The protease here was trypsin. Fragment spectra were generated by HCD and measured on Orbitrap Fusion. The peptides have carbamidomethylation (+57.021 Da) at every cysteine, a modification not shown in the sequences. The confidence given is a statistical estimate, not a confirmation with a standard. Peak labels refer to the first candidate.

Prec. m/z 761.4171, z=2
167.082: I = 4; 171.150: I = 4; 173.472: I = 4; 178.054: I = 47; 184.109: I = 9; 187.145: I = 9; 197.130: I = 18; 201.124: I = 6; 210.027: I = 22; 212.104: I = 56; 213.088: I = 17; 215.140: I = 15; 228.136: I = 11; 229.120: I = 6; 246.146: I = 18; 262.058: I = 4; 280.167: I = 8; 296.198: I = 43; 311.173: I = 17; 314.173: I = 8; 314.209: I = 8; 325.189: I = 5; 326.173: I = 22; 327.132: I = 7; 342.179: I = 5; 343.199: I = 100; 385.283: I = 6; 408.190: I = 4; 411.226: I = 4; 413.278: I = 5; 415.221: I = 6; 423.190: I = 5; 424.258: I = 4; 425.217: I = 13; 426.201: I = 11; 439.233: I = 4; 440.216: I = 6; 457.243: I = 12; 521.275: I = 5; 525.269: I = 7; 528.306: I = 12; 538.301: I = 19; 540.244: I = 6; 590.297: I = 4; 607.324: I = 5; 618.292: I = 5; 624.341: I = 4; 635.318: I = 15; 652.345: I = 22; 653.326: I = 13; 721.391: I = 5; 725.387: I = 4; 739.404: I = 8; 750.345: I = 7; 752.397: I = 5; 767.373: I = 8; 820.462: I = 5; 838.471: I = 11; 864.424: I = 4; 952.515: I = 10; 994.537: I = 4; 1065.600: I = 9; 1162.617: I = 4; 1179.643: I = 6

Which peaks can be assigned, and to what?
y2 +NL	246.146
y3 +P	343.199
y4 +N	457.243
y9	994.537
b2 +IT	215.140
b3 +V	314.209
b4 +V	413.278
b5 +D	528.306
b7 +PN	739.404
b8 +V	838.471
b9 +N	952.515
b10 +L	1065.600
b11 +N	1179.643
y2-H2O	228.136
y2-NH3	229.120
y3-H2O	325.189
y3-NH3	326.173
y4-H2O	439.233
y4-NH3	440.216
b2-H2O	197.130
b3-H2O	296.198
b7-H2O	721.391
b8-H2O	820.462
b11-NH3	1162.617
a2	187.145
a4	385.283
PN-CO internal	184.109
TV internal	201.124
PN internal	212.104
DP internal	213.088
PNV internal	311.173
VVD internal	314.173
DPN internal	327.132
NLN internal	342.179
VVDP internal	411.226
TVVD internal	415.221
PNVN internal	425.217
VDPN internal	426.201
PNVNL internal	538.301
PNVNLN internal	652.345

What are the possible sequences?
- ITVVDPNVNLNPNL, 0.99

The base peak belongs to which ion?
m/z 343.199 is labelled y3, which refers to the last 3 residues (PNL), charge 1+.

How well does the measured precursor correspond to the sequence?
We calculate m/z 761.4172, so the error is -0.1 ppm.

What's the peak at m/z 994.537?
mz=994.537; ion=y9; description=the last 9 residues (PNVNLNPNL), charge 1+